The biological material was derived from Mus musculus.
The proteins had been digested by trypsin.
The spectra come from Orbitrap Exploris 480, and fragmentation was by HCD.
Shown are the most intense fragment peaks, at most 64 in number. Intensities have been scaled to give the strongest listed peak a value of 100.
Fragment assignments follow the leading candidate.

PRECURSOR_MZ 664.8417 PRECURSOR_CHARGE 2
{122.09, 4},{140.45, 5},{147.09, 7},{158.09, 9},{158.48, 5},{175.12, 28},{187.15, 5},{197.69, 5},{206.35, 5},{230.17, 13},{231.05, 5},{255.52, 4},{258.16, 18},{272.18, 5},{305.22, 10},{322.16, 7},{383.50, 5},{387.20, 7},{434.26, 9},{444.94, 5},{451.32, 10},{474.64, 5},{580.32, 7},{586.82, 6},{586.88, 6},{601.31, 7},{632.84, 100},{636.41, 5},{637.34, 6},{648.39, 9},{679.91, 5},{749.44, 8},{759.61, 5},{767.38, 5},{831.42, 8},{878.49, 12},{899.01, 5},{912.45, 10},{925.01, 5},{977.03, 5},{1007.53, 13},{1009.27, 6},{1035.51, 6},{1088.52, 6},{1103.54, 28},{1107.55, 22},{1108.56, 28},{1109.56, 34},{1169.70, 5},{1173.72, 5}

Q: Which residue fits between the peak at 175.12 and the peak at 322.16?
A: A difference of 147.04 is observed; it matches methionine (M) with oxidation, residue mass 147.04.

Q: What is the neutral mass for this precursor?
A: 1327.669 Da, the result of (m/z minus 1.00728) times 2.

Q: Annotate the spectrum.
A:
175.12	y1 +R
322.16	y2 +M(ox)
434.26	b1 +(tmtpro)-E
648.39	b3 +TL
749.44	b4 +T
878.49	b5 +E
1007.53	b6 +E
158.09	y1-NH3
258.16	y2-CH4SO
387.20	y3-CH4SO
831.42	y7-CH4SO
632.84	precursor-CH4SO++
305.22	tag ion

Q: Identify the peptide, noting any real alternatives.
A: (tmtpro)-ETLTEEM(ox)R [near certain]

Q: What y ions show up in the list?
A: y1 and y2.